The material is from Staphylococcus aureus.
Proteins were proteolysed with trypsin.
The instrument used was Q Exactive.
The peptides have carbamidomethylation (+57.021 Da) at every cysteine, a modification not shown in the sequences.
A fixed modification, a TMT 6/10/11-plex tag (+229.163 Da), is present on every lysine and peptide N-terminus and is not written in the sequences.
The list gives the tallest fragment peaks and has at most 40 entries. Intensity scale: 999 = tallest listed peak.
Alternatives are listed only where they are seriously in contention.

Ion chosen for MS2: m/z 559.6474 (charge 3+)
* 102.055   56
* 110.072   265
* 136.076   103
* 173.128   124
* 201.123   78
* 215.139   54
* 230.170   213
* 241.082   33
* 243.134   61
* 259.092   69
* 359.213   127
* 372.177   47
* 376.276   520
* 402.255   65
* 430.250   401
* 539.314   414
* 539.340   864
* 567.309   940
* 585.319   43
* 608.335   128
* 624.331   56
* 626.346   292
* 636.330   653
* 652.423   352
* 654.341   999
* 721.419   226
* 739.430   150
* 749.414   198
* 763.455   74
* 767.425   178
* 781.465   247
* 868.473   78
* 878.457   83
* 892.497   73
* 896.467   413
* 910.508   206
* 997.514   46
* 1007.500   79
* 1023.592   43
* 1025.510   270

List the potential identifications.
EAHSLEELYK, probability 0.99

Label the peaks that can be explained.
y1 = 376.28, y2 = 539.34, y3 = 652.42, y4 = 781.47, y5 = 910.51, y6 = 1023.59, b1 = 359.21, b2 = 430.25, b3 = 567.31, b4 = 654.34, b5 = 767.43, b6 = 896.47, b7 = 1025.51, y4-H2O = 763.46, y5-H2O = 892.50, b4-H2O = 636.33, b5-H2O = 749.41, b6-H2O = 878.46, b7-H2O = 1007.50, a2 = 402.26, a3 = 539.31, a4 = 626.35, a5 = 739.43, a6 = 868.47, a7 = 997.51, int(SL-CO) = 173.13, int(SL) = 201.12, int(LE-CO) = 215.14, int(EE-H2O) = 241.08, int(LE) = 243.13, int(EE) = 259.09, int(LEE) = 372.18, immonium E = 102.06, immonium H = 110.07, immonium Y = 136.08, cleaved tag = 230.17